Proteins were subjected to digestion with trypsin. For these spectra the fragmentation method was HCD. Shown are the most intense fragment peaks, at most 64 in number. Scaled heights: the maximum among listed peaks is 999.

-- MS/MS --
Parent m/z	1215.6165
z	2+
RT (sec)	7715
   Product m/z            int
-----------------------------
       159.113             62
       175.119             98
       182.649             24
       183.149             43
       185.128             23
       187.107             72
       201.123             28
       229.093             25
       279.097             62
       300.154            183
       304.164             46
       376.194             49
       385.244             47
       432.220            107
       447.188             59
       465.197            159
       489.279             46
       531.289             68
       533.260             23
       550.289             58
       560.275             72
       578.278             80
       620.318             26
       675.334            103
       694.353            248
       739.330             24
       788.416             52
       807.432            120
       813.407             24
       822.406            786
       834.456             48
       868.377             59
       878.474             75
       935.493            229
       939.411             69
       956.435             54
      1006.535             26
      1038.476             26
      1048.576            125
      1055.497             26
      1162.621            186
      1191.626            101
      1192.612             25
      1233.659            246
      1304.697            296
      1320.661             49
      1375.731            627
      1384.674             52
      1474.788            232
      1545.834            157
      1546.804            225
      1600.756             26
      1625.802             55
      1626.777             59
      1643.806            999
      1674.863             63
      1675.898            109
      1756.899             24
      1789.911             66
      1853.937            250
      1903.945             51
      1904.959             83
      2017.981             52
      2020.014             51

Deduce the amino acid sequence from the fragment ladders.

The precursor, m/z 1215.6165 with charge state 2+, has neutral mass 2429.218 Da.

Series: y; read from: C-terminus; start: water plus a proton (19.018):
y1 175.119: +156.101 = R
y2 304.164: +129.045 = E
y3 432.220: +128.056 = Q
y4 531.289: +99.069 = V
y5 694.353: +163.064 = Y
y6 807.432: +113.079 = L/I
y7 878.474: +71.042 = A
y8 935.493: +57.019 = G
y9 1048.576: +113.083 = L/I
y10 1162.621: +114.045 = N
y11 1233.659: +71.038 = A
y12 1304.697: +71.038 = A
y13 1375.731: +71.034 = A
y14 1474.788: +99.057 = V
y15 1545.834: +71.046 = A
y16 1674.863: +129.029 = E
y18 1903.945: +229.082 = a gap consistent with D + N
y19 2017.981: +114.036 = N
Final y -> MH+: 412.24 = an unassigned stretch

b fragments, read from the N-terminus, starting with one proton (1.007):
b2 185.128: +184.121 = a gap consistent with A + L/I
b3 300.154: +115.026 = D
b? 956.435: +656.281 = an unassigned stretch
b? 1055.497: +99.062 = V

Between the cleavages of b 300.154 and y 2017.981, by the precursor mass: 113.10 = L/I

So far the sequence reads <184.121>DLN<229.082>EAVAAANLGALYVQER, with masses in place of the unread parts. Read L as L or I.

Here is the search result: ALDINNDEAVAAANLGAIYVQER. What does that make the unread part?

Gap 184.121 -> AL (184.121)
Gap 229.082 -> ND (229.070)
Total: 2429.219 Da calculated, 2429.218 Da from the precursor.

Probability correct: 99%
Annotation: [(175.119, "y1"), (185.128, "b2"), (229.093, "NN internal"), (300.154, "b3"), (304.164, "y2"), (432.220, "y3"), (531.289, "y4"), (694.353, "y5"), (739.330, "b7-NH3"), (807.432, "y6"), (868.377, "b8-NH3"), (878.474, "y7"), (935.493, "y8"), (939.411, "b9-NH3"), (956.435, "b9"), (1038.476, "b10-NH3"), (1048.576, "y9"), (1055.497, "b10"), (1162.621, "y10"), (1233.659, "y11"), (1304.697, "y12"), (1375.731, "y13"), (1474.788, "y14"), (1545.834, "y15"), (1674.863, "y16"), (1789.911, "y17"), (1903.945, "y18"), (1904.959, "y18 isotope"), (2017.981, "y19")]